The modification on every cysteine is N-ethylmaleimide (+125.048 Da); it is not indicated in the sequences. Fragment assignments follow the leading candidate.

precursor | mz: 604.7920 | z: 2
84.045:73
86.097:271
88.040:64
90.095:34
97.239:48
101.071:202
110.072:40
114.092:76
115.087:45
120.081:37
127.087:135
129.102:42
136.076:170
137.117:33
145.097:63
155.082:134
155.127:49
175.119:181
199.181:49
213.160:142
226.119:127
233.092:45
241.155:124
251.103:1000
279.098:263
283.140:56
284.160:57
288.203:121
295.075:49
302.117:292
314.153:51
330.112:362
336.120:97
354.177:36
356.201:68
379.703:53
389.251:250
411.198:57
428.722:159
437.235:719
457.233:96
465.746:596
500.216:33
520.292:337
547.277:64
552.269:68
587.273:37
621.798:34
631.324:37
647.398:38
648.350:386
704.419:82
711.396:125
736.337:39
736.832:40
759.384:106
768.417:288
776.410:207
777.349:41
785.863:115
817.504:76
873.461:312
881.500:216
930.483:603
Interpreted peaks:
m/z 175.119: y1 +R
m/z 288.203: y2 +L
m/z 389.251: y3 +T
m/z 520.292: y4 +M
m/z 648.350: y5 +Q
m/z 776.410: y6 +Q
m/z 873.461: y7 +P
m/z 437.235: y7^2
m/z 930.483: y8 +G
m/z 465.746: y8^2
m/z 547.277: y9^2 +Y
m/z 279.098: b2 +DY
m/z 336.120: b3 +G
m/z 631.324: y5-17
m/z 759.384: y6-17
m/z 379.703: y6-18^2
m/z 428.722: y7-17^2
m/z 457.233: y8-17^2
m/z 88.040: a1
m/z 251.103: a2
m/z 127.087: int(GP-28)
m/z 155.082: int(GP)
m/z 226.119: int(PQ)
m/z 283.140: int(GPQ)
m/z 354.177: int(PQQ)
m/z 411.198: int(GPQQ)
m/z 84.045: imm Q-17
m/z 86.097: imm L/I
m/z 101.071: imm Q
m/z 136.076: imm Y
Best hit: DYGPQQMTLR (near certain, 99%)
Molecular formula: C51H81N15O17S
Matched intensity: 70%
Backbone bonds with an ion: 9 of 9
Source protein: histidine--tRNA ligase (HisRS, Q8IQX8)
Species: Drosophila melanogaster
Neutral mass: 1207.569 Da
Order taken from the database: none

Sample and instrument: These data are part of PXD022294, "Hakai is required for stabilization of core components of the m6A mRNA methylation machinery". The sample was taken from Drosophila melanogaster. Sample details: strain: S2R+; material: cells; silac mix: Hakai knockdown (heavy) vs lacZ control knockdown (light), forward. Cleaved with trypsin. Acquired on Q Exactive Plus with HCD.